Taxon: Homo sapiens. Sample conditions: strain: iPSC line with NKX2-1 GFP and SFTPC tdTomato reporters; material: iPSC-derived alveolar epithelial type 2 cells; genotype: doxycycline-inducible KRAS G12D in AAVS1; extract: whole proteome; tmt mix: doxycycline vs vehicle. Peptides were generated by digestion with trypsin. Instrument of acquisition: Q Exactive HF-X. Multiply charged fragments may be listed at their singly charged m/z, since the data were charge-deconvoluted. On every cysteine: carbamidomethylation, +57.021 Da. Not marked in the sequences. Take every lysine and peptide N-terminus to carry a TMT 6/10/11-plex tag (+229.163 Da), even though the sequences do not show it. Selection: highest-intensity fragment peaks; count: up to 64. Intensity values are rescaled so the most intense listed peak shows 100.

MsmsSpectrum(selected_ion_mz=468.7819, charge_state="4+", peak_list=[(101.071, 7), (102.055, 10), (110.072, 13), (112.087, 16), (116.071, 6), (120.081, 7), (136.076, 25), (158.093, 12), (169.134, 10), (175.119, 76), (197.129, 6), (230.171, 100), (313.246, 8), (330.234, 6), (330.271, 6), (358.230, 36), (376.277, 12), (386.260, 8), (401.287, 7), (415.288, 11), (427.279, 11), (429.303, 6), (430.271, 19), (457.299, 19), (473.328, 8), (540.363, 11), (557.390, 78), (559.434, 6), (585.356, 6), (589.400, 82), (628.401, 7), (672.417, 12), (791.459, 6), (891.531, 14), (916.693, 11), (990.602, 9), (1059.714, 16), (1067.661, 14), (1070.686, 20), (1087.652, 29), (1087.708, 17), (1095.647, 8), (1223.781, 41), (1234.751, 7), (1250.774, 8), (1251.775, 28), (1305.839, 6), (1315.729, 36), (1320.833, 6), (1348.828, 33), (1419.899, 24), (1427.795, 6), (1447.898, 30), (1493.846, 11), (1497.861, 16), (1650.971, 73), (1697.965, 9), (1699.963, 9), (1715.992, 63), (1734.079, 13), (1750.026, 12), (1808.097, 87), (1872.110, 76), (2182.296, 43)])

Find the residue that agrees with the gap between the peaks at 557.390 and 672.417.
Subtraction gives 115.027, which matches the residue mass of aspartate (D) (115.027).

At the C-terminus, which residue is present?
Residue: arginine (R).

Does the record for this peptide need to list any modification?
No, nothing to report.

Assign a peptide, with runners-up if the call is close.
QVQEKEDLLRR (confident)

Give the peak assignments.
imm. Q	101.071
imm. E	102.055
imm. R-NH3	112.087
y1-NH3+	158.093
y1+	175.119
intact tag	230.171
a1+	330.234
b1+	358.230
y3-NH3+	427.279
a2+	429.303
b2+	457.299
y4-NH3+	540.363
y4+	557.390
b3+	585.356
y5+	672.417
b7+	1315.729
y10-NH3+	1497.861
parent+	1872.110

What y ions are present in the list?
y1, y4 and y5.